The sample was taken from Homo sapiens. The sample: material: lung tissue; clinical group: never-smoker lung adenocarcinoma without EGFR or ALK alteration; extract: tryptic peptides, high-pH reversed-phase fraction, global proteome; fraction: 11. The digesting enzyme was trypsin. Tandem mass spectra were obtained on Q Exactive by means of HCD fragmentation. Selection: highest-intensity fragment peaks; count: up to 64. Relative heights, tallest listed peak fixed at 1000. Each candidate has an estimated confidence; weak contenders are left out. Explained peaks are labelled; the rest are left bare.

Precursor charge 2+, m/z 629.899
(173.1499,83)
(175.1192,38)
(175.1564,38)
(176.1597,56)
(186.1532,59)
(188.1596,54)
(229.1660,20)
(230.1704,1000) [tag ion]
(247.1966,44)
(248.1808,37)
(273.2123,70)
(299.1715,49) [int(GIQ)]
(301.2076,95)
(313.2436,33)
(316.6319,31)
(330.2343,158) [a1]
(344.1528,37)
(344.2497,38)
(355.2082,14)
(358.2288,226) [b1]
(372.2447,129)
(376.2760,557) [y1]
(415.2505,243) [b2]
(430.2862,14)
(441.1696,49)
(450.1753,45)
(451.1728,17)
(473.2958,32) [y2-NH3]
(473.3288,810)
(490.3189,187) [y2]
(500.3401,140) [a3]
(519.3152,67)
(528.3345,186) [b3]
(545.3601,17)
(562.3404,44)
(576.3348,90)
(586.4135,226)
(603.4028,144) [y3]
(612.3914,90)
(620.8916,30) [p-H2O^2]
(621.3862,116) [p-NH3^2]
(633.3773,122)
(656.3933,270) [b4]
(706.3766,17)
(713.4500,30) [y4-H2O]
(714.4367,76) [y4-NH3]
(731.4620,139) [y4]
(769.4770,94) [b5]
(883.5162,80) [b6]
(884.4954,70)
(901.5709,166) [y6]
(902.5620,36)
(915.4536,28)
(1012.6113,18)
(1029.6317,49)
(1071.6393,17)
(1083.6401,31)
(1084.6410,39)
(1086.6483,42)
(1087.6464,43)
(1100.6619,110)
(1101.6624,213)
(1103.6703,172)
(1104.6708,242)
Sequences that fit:
#1 (+229.16)-QGIQLNK(+229.16) - 99%
Intensity explained: 52%
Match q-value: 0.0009
Neutral mass: 1257.783 Da
Stretches of unproven order: none